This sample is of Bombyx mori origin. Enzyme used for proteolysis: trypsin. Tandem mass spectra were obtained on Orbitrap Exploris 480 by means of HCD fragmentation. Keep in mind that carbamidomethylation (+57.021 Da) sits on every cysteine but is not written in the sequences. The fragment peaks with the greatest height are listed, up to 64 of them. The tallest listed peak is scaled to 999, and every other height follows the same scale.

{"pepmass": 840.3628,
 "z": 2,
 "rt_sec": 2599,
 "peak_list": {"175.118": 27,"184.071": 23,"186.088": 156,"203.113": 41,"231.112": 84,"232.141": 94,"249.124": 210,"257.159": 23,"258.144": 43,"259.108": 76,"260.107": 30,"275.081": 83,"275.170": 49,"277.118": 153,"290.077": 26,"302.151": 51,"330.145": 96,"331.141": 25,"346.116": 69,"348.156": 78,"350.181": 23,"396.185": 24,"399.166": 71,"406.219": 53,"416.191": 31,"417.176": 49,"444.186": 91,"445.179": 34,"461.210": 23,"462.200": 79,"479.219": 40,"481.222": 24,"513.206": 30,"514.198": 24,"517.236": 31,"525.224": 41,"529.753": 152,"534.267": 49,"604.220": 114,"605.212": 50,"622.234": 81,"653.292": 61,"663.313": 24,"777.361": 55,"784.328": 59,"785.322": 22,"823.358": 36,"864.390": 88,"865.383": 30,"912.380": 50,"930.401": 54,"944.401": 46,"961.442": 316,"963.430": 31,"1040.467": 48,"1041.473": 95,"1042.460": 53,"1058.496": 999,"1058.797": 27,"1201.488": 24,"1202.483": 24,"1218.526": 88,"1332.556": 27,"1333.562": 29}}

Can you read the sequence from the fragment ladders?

A neutral mass of 1678.711 Da follows from the precursor at m/z 840.3628 with charge 2+.

y ions: C-terminus first, starting mass water plus a proton (19.018):
y2 275.170: +256.152 = a gap that could be K + Q
y3 406.219: +131.049 = M
y4 534.267: +128.048 = Q
y5 663.313: +129.046 = E
y6 777.361: +114.048 = N
y7 864.390: +87.029 = S
y8 961.442: +97.052 = P
y9 1058.496: +97.054 = P
y10 1218.526: +160.030 = C(+57.02)
y11 1332.556: +114.030 = N
MH+ minus the last y ion: 347.16 = residues not identified by this step

With a proton (1.007) as the starting point, the b ladder from the N-terminus reads:
b2 277.118: +276.111 = a gap that could be E + F
b3 348.156: +71.038 = A
b4 462.200: +114.044 = N
b5 622.234: +160.034 = C(+57.02)

What the steps support is <gap 276.111>ANCPPSNEQM<gap 256.152>; they leave the rest open.

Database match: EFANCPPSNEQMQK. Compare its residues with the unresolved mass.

The gap of 276.111 is EF, calculated 276.111.
The gap of 256.152 is QK, calculated 256.154.
Its calculated mass is 1678.708 Da, and the precursor gives 1678.711.

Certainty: 99%
Peak assignments: 275.17 = y2; 406.22 = y3; 534.27 = y4; 663.31 = y5; 777.36 = y6; 864.39 = y7; 961.44 = y8; 481.22 = y8++; 1058.50 = y9; 529.75 = y9++; 1218.53 = y10; 1332.56 = y11; 277.12 = b2; 348.16 = b3; 462.20 = b4; 622.23 = b5; 257.16 = y2-H2O; 258.14 = y2-NH3; 517.24 = y4-NH3; 944.40 = y8-NH3; 1040.47 = y9-H2O; 1041.47 = y9-NH3; 1201.49 = y10-NH3; 259.11 = b2-H2O; 330.15 = b3-H2O; 444.19 = b4-H2O; 445.18 = b4-NH3; 604.22 = b5-H2O; 605.21 = b5-NH3; 249.12 = a2; 186.09 = internal AN; 260.11 = internal QM; 275.08 = internal NC; 346.12 = internal ANC; 396.19 = internal PPSN; 653.29 = internal PPSNEQ; 1202.48 = y10-NH3 isotope; 1333.56 = y11 isotope